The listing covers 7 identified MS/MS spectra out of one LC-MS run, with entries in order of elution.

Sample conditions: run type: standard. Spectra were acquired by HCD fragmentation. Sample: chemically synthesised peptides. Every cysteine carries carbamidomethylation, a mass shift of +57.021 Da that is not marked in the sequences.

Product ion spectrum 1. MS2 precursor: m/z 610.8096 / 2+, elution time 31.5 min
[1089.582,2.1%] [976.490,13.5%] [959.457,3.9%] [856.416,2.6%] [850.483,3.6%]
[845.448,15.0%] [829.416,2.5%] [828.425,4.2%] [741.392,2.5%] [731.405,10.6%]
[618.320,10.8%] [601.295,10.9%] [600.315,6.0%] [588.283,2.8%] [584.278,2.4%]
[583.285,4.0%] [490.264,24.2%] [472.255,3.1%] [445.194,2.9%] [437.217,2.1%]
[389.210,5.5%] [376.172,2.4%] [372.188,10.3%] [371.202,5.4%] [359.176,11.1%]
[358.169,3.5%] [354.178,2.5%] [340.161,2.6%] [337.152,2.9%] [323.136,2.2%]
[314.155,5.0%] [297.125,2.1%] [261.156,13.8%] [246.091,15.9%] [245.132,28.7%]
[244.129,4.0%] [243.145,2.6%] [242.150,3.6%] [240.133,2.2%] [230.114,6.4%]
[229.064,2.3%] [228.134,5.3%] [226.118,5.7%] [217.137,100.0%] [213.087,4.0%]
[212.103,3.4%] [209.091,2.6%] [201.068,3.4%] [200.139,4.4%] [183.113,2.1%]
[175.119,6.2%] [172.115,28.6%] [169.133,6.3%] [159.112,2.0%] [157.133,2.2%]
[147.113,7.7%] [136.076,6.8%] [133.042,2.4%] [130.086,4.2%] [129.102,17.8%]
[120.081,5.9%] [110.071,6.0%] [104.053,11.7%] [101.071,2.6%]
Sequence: MLMNIQTQNK
Certainty: firm
Other possibilities: n/a
Molecular formula: C50H89N15O16S2
Share of listed intensity explained: 75%
Peak identities: 217.137 (a2); 245.132 (b2); 490.264 (y4); 129.102 (y1-H2O); 246.091 (MN internal); 845.448 (y7); 261.156 (y2); 976.490 (y8); 104.053 (imm. M); 359.176 (LMN internal); 601.295 (y5-NH3); 618.320 (y5); 731.405 (y6); 372.188 (y3-NH3); 147.113 (y1); 230.114 (QT internal); 600.315 (y5-H2O); 389.210 (y3); 371.202 (y3-H2O); 228.134 (NI internal); 200.139 (NI-CO internal); 130.086 (y1-NH3); 828.425 (y7-NH3); 244.129 (y2-NH3); 959.457 (y8-NH3); 242.150 (IQ internal); 358.169 (QTQ internal); 212.103 (QT-H2O internal); 472.255 (y4-H2O); 340.161 (QTQ-H2O internal); 243.145 (y2-H2O); 101.071 (imm. Q); 376.172 (b3); 1089.582 (y9)

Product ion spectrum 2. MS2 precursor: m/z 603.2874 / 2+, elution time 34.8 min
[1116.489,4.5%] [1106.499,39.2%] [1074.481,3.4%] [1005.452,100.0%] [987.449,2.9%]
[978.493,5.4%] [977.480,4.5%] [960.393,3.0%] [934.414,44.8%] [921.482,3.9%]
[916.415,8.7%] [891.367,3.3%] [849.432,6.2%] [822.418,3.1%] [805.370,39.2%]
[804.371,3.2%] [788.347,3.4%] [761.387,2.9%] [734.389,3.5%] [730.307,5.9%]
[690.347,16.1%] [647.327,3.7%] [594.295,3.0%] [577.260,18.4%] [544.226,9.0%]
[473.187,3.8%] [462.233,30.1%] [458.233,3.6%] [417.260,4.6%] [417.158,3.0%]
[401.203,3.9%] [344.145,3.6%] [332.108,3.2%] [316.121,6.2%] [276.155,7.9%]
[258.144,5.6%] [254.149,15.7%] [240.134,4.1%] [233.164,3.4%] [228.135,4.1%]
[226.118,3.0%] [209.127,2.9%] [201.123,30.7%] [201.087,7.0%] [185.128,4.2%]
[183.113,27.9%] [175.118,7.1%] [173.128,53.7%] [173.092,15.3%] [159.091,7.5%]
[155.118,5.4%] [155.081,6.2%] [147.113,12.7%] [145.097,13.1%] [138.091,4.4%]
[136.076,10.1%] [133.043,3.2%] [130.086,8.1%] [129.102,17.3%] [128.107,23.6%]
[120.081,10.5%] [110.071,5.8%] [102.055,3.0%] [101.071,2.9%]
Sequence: VTAEDLDWEK
Certainty: firm
Other possibilities: n/a
Molecular formula: C53H80N12O20
Share of listed intensity explained: 74%
Peak identities: 1005.452 (y8); 173.128 (a2); 934.414 (y7); 805.370 (y6); 1106.499 (y9); 201.123 (b2); 462.233 (y3); 183.113 (b2-H2O); 577.260 (y4); 129.102 (y1-H2O); 690.347 (y5); 254.149 (b3-H2O); 173.092 (TA internal); 145.097 (TA-CO internal); 147.113 (y1); 130.086 (y1-NH3); 276.155 (y2); 159.091 (imm. W); 201.087 (AE internal); 155.081 (TA-H2O internal); 258.144 (y2-H2O); 401.203 (b4); 473.187 (EDLD internal); 344.145 (DLD internal); 788.347 (y6-NH3); 102.055 (imm. E); 987.449 (y8-H2O)

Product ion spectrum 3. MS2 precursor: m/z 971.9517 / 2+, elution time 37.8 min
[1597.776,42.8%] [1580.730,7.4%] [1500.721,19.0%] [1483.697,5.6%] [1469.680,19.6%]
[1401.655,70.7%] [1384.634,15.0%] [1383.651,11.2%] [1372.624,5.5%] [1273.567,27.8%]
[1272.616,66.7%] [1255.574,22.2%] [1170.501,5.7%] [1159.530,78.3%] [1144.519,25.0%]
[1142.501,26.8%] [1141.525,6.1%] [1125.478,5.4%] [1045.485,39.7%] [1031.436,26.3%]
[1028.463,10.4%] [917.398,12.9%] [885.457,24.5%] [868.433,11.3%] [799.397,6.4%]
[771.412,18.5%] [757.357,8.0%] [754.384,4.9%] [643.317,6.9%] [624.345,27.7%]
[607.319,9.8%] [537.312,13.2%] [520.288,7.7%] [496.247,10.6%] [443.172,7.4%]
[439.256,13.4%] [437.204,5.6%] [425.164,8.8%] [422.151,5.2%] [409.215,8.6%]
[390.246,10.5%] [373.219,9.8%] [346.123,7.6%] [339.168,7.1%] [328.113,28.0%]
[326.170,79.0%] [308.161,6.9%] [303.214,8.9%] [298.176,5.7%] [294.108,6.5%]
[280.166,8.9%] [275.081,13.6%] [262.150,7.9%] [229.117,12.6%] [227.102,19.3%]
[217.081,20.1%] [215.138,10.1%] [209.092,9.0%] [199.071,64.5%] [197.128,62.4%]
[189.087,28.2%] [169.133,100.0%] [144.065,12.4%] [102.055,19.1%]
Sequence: DTEPVELNCNFSFSRK
Certainty: firm
Other possibilities: n/a
Molecular formula: C83H127N23O29S
Share of listed intensity explained: 82%
Peak identities: 169.133 (PV-CO internal); 326.170 (EPV internal); 1159.530 (y9); 1401.655 (y11); 1272.616 (y10); 199.071 (b2-H2O); 197.128 (PV internal); 1597.776 (y13); 1045.485 (y8); 189.087 (a2); 328.113 (b3-H2O); 624.345 (y5); 1142.501 (y9-NH3); 885.457 (y7); 1255.574 (y10-NH3); 217.081 (b2); 227.102 (EP internal); 102.055 (imm. E); 1500.721 (y12); 771.412 (y6); 1384.634 (y11-NH3); 275.081 (NC internal); 439.256 (PVEL internal); 537.312 (y4); 229.117 (VE internal); 868.433 (y7-NH3); 1383.651 (y11-H2O); 390.246 (y3); 1028.463 (y8-NH3); 607.319 (y5-NH3); 373.219 (y3-NH3); 209.092 (EP-H2O internal); 303.214 (y2); 425.164 (b4-H2O); 520.288 (y4-NH3); 346.123 (b3); 443.172 (b4); 308.161 (EPV-H2O internal); 799.397 (y13++); 1141.525 (y9-H2O); 1483.697 (y12-NH3); 422.151 (CNF internal); 754.384 (y6-NH3)

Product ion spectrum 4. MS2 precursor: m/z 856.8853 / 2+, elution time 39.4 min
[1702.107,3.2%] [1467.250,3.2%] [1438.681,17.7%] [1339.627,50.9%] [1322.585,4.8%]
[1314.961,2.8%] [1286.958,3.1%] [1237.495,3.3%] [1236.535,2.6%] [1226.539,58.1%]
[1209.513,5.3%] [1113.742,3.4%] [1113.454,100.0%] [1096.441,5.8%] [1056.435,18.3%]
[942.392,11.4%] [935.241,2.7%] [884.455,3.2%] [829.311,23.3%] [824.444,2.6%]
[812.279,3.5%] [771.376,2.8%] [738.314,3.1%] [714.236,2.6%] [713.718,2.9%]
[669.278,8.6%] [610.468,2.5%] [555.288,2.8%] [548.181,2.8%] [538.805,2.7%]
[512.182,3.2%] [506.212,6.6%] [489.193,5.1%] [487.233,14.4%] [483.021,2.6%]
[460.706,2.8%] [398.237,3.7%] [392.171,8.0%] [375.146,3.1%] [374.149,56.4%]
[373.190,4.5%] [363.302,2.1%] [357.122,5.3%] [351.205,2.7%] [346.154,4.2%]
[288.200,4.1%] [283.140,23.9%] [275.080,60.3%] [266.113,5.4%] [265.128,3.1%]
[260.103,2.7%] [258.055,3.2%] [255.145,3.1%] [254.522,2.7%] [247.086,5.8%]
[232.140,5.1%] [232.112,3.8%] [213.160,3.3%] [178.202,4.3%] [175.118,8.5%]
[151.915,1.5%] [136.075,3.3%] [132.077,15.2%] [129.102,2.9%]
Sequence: NCVLLGNICYNCGR
Certainty: firm
Other possibilities: n/a
Molecular formula: C69H113N23O22S3
Share of listed intensity explained: 78%
Peak identities: 1113.454 (y9); 275.080 (b2); 1226.539 (y10); 374.149 (b3); 1339.627 (y11); 829.311 (y6); 1056.435 (y8); 1438.681 (y12); 487.233 (b4); 942.392 (y7); 669.278 (y5); 175.118 (y1); 392.171 (y3); 506.212 (y4); 247.086 (a2); 357.122 (b3-NH3); 1209.513 (y10-NH3); 232.140 (y2); 1322.585 (y11-NH3); 373.190 (CVL internal); 346.154 (a3); 232.112 (CV-CO internal); 398.237 (LLGN internal); 812.279 (y6-NH3); 136.075 (imm. Y); 213.160 (VL internal); 258.055 (b2-NH3); 375.146 (y3-NH3); 771.376 (b7); 260.103 (CV internal)

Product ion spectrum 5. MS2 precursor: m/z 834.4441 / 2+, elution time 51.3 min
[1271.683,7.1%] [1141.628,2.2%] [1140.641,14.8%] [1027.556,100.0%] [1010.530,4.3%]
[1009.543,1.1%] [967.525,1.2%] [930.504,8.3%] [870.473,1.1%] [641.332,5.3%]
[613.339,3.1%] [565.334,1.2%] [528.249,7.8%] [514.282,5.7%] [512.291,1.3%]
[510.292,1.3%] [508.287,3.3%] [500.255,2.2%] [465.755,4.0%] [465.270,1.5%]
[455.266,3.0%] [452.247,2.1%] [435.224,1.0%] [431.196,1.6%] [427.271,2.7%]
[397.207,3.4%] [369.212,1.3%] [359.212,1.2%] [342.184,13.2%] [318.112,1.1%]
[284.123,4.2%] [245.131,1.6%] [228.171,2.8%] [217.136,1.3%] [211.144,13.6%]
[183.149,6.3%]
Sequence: GEPLMLPPPVELGYR
Certainty: good
Other possibilities: n/a
Molecular formula: C77H122N18O21S
Share of listed intensity explained: 91%
Peak identities: 1027.556 (y9); 1140.641 (y10); 211.144 (PL internal); 342.184 (PLM internal); 930.504 (y8); 528.249 (b5); 1271.683 (y11); 183.149 (PL-CO internal); 514.282 (y9++); 641.332 (b6); 1010.530 (y9-NH3); 284.123 (b3); 465.755 (y8++); 397.207 (b4); 508.287 (y4); 613.339 (a6); 455.266 (PLML internal); 500.255 (a5); 245.131 (LM internal); 217.136 (LM-CO internal); 369.212 (a4); 1009.543 (y9-H2O)

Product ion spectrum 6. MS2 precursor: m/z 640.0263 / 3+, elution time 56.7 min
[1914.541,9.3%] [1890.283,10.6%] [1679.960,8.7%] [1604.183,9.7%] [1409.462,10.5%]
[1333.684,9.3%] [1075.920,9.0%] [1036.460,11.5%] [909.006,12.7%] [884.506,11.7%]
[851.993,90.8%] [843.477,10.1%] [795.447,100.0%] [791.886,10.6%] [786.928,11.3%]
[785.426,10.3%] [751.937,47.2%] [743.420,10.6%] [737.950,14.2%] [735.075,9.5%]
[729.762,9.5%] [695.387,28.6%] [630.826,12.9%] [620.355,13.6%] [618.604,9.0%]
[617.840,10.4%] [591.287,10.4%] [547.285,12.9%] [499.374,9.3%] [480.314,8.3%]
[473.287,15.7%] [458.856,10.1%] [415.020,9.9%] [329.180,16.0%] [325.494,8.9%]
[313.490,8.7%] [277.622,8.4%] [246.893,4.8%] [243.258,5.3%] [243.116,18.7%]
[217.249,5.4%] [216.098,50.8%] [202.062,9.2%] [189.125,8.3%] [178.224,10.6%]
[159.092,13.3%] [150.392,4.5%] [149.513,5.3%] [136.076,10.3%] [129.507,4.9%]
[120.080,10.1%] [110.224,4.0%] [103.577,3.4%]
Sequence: TNLSLLRISNWFINAR
Certainty: good
Other possibilities: n/a
Molecular formula: C87H140N26O23
Share of listed intensity explained: 55%
Peak identities: 795.447 (y13++); 851.993 (y14++); 216.098 (b2); 751.937 (y12++); 695.387 (y11++); 329.180 (b3); 473.287 (y4); 620.355 (y5); 159.092 (imm. W); 909.006 (y15++); 786.928 (y13-NH3++); 743.420 (y12-NH3++); 120.080 (imm. F); 843.477 (y14-NH3++)

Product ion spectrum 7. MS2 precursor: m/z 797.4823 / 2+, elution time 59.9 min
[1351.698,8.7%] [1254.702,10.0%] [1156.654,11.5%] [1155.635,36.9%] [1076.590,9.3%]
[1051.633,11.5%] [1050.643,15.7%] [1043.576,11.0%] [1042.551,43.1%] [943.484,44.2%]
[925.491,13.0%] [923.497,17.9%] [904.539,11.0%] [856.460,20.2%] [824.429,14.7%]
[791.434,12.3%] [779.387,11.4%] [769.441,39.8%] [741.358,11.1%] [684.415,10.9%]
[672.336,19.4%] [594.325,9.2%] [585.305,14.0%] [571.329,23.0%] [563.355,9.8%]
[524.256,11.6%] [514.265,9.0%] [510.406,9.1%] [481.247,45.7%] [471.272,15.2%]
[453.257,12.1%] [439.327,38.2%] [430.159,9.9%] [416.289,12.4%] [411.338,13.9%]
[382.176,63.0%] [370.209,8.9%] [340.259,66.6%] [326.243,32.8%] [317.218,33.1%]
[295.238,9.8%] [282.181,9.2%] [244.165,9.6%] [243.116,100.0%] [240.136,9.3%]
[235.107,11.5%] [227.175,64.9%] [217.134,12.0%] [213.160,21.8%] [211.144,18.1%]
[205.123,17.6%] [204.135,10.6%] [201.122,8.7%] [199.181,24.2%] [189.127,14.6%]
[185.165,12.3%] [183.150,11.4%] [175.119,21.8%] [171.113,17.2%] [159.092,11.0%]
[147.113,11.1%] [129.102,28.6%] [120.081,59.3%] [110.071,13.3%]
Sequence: LLLVLVSALSAGSHLT
Certainty: firm
Other possibilities: n/a
Molecular formula: C73H128N18O21
Share of listed intensity explained: 33%
Peak identities: 340.259 (b3); 227.175 (b2); 943.484 (y10); 1042.551 (y11); 439.327 (b4); 1155.635 (y12); 326.243 (LLV internal); 199.181 (a2); 856.460 (y9); 672.336 (y7); 585.305 (y6); 110.071 (imm. H); 1254.702 (y13); 514.265 (y5); 370.209 (y3)